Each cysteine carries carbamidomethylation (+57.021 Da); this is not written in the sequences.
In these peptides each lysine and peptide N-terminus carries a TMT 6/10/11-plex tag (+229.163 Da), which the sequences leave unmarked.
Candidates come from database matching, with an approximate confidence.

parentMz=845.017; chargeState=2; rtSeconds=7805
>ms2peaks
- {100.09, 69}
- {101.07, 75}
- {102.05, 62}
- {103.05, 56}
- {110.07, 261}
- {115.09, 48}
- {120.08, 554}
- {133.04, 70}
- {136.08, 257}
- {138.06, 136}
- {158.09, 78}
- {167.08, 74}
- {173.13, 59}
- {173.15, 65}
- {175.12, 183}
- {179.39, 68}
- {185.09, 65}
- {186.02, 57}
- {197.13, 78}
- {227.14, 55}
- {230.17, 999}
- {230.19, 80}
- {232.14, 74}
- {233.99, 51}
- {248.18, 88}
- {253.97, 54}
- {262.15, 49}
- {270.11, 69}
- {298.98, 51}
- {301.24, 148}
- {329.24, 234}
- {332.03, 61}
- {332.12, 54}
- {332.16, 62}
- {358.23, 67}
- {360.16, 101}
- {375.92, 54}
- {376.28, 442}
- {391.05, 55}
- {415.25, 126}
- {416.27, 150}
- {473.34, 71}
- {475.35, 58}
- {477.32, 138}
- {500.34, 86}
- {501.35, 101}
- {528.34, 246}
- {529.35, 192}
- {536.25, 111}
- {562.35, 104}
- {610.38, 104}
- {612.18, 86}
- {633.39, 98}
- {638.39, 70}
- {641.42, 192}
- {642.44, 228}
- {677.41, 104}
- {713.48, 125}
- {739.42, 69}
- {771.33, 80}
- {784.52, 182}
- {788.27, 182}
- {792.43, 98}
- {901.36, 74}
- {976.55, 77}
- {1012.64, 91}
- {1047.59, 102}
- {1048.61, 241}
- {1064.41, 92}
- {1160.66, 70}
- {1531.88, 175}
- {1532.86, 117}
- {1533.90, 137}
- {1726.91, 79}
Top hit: VSLLAAIDEATK
ID confidence: 99%
Mods: only the fixed ones
Intensity explained: 37%
Cleavages seen: 10 of 11
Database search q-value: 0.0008
From protein: Apolipoprotein A-I (APOA1, P02648)
Location: 250-261
Taxon: Canis lupus
Observed mass: 1688.019 Da
Residues the ladder does not order: E9-A10
Identified fragments: 230.17 -> intact tag; 376.28 -> y1; 329.24 -> b1; 642.44 -> b4; 529.35 -> b3; 784.52 -> b6; 416.27 -> b2; 301.24 -> a1; 477.32 -> y2; 713.48 -> b5; 677.41 -> y4; 1047.59 -> y8; 792.43 -> y5; 1012.64 -> b8; 976.55 -> y7; 1160.66 -> y9; 102.05 -> immonium E

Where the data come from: Species of origin: Canis lupus. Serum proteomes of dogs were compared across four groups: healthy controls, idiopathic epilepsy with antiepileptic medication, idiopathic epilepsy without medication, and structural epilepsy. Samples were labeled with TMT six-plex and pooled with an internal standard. Sample details: material: serum. Protease used: trypsin. Acquisition instrument: Q Exactive.